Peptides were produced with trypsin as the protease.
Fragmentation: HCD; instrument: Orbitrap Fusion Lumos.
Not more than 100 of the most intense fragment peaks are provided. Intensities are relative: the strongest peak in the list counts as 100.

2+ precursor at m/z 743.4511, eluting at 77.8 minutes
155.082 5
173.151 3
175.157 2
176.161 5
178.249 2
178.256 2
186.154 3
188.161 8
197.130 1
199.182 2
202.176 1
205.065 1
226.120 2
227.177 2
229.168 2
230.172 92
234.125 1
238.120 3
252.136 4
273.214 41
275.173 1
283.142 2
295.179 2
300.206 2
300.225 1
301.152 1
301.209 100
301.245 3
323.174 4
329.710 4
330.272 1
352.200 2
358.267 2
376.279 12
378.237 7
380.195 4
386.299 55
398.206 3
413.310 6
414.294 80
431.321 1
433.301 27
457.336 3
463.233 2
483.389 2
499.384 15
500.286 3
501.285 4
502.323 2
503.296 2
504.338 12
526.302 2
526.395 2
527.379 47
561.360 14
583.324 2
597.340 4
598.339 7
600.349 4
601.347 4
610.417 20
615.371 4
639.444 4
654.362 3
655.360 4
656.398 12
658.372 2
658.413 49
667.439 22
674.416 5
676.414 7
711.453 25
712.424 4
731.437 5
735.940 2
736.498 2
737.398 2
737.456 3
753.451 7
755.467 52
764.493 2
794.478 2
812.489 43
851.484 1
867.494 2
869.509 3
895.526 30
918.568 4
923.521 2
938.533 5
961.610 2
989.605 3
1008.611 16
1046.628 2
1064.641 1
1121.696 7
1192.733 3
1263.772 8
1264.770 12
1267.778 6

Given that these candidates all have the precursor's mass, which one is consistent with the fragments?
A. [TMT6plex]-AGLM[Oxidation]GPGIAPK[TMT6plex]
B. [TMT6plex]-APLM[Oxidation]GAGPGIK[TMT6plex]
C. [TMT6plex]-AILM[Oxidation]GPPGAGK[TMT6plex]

C: [TMT6plex]-AILM[Oxidation]GPPGAGK[TMT6plex]. Matches (b and y ions) = 2 for A, 3 for B and 14 for C.

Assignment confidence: very high, 99%
Peak identities: int. GP at 155.082, int. IL-CO at 199.182, int. M[Oxidation]G at 205.065, int. PGA at 226.120, int. IL at 227.177, cleaved tag at 230.172, int. GPP at 252.136, a(1) at 273.214, int. PGAG at 283.142, b(1) at 301.209, int. PPGA at 323.174, y(5)^2 at 329.710, y(1)-H2O at 358.267, y(1) at 376.279, y(6)^2 at 378.237, int. PPGAG at 380.195, a(2) at 386.299, b(2) at 414.294, y(2) at 433.301, a(3) at 499.384, y(3) at 504.338, b(3) at 527.379, y(4) at 561.360, b(4)-CH4SO at 610.417, y(5) at 658.413, b(5)-CH4SO at 667.439, b(4) at 674.416, prec-CH4SO^2 at 711.453, b(5) at 731.437, y(6) at 755.467, b(6)-CH4SO at 764.493, y(7) at 812.489, y(8)-CH4SO at 895.526, b(8)-CH4SO at 918.568, b(9)-CH4SO at 989.605, y(9)-CH4SO at 1008.611, b(10)-CH4SO at 1046.628, y(10)-CH4SO at 1121.696